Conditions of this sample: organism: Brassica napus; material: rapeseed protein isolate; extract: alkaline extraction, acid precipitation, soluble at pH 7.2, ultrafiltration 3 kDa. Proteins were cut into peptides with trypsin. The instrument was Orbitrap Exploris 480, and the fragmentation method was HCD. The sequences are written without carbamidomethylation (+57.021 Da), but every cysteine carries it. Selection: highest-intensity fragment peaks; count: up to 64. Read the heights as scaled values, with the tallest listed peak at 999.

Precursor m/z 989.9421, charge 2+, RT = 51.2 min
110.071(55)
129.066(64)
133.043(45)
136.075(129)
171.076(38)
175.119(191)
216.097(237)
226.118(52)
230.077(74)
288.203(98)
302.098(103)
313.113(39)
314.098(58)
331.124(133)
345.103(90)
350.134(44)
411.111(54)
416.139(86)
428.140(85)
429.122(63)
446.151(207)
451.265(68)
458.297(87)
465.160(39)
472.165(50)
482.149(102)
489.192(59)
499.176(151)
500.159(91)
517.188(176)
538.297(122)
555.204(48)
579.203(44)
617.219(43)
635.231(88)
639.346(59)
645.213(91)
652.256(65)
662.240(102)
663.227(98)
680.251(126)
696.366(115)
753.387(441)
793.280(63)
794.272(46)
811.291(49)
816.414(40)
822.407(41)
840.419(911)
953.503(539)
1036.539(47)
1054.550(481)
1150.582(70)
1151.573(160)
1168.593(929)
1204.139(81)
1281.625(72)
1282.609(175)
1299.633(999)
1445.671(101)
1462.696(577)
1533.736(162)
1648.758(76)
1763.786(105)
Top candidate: TNDN[Deamidated]AYMNTLSGGTSYLR
Probability: 0.99
Modified residues: deamidation on N4
Elemental formula: C82H127N23O32S
Calculated mass: 1977.8738 Da
Precursor error: -2.1 ppm
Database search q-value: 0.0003
Neutral mass: 1977.870 Da
Matched peaks:
110.071(55) = none
129.066(64) = none
133.043(45) = none
136.075(129) = immonium Y
171.076(38) = none
175.119(191) = y1
216.097(237) = b2
226.118(52) = none
230.077(74) = int ND
288.203(98) = y2
302.098(103) = int DN[Deamidated]A
313.113(39) = b3-18
314.098(58) = b3-17
331.124(133) = b3
345.103(90) = int NDN[Deamidated]
350.134(44) = int N[Deamidated]AY
411.111(54) = none
416.139(86) = int NDN[Deamidated]A
428.140(85) = b4-18
429.122(63) = b4-17
446.151(207) = b4
451.265(68) = y3
458.297(87) = none
465.160(39) = int DN[Deamidated]AY
472.165(50) = none
482.149(102) = none
489.192(59) = a5
499.176(151) = b5-18
500.159(91) = b5-17
517.188(176) = b5
538.297(122) = y4
555.204(48) = none
579.203(44) = none
617.219(43) = none
635.231(88) = none
639.346(59) = y5
645.213(91) = none
652.256(65) = a6
662.240(102) = b6-18
663.227(98) = b6-17
680.251(126) = b6
696.366(115) = y6
753.387(441) = y7
793.280(63) = b7-18
794.272(46) = b7-17
811.291(49) = b7
816.414(40) = none
822.407(41) = y8-18
840.419(911) = y8
953.503(539) = y9
1036.539(47) = y10-18
1054.550(481) = y10
1150.582(70) = y11-18
1151.573(160) = y11-17
1168.593(929) = y11
1204.139(81) = none
1281.625(72) = y12-18
1282.609(175) = y12-17
1299.633(999) = y12
1445.671(101) = y13-17
1462.696(577) = y13
1533.736(162) = y14
1648.758(76) = y15
1763.786(105) = y16